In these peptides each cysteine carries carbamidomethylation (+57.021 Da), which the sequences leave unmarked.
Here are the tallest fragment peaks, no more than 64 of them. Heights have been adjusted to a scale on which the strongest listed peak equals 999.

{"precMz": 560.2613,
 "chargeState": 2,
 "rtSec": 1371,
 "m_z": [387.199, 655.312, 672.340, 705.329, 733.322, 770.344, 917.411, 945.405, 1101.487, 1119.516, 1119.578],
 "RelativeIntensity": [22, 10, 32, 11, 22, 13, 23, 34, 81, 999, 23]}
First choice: NAFDREPDR, probability 90%
Elemental formula: C46H70N16O17
Matched intensity: 92%
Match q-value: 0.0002
From protein: TonB-dependent outer membrane receptor ChvT (chvT, A0A0H3CCA6)
Species: Caulobacter vibrioides
Observed mass: 1118.508 Da
Peak labels:
- 387.20: y3
- 655.31: y5-NH3
- 672.34: y5
- 705.33: a6
- 733.32: b6
- 770.34: y6-NH3
- 917.41: y7-NH3
- 945.41: b8
- 1119.52: p

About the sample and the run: This one is from Caulobacter vibrioides NA1000. Experimental condition: strain: NA1000; medium: PYE. The proteins were cleaved with trypsin. The mass spectrometer was timsTOF Pro.